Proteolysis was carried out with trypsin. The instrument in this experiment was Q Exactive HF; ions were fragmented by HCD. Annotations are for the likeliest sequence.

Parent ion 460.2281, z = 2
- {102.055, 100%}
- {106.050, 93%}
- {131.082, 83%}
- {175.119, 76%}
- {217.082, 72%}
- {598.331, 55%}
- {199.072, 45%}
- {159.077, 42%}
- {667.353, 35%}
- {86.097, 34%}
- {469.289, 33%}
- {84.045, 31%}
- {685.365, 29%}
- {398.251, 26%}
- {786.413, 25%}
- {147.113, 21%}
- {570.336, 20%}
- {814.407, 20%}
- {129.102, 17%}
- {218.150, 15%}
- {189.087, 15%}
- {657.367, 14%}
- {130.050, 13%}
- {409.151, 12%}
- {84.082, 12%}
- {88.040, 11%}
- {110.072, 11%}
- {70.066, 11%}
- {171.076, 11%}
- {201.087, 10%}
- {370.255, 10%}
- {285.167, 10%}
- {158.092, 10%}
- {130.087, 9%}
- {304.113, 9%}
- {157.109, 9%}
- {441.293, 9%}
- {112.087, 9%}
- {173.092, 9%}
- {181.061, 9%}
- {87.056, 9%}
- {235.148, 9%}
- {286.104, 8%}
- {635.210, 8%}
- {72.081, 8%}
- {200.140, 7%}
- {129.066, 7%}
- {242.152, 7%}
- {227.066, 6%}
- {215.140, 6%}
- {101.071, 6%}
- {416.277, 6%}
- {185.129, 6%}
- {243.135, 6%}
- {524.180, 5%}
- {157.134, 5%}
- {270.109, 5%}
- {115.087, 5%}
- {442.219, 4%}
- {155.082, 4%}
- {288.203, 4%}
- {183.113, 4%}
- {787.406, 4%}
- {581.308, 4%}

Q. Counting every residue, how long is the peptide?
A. Its length is 8 residues.

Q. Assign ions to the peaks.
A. y1 = 106.050; b2 = 285.167; b3 = 398.251; b4 = 469.289; b4++ = 235.148; b5 = 598.331; b6 = 685.365; b7 = 814.407; y1-H2O = 88.040; y2-H2O = 217.082; y3-H2O = 304.113; b5-NH3 = 581.308; b6-H2O = 667.353; a3 = 370.255; a4 = 441.293; a5 = 570.336; a6 = 657.367; a7 = 786.413; Imm-E-H2O = 84.045; Imm-L/I = 86.097; Imm-Q = 101.071; Imm-E = 102.055; Imm-R-NH3 = 112.087

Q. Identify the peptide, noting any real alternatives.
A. {"RQLAESES": "99%"}

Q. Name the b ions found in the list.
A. b2, b3, b4, b5, b6 and b7.

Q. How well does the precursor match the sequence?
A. The m/z calculates to 460.2276, so the error is +1.1 ppm.

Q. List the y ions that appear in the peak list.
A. y1.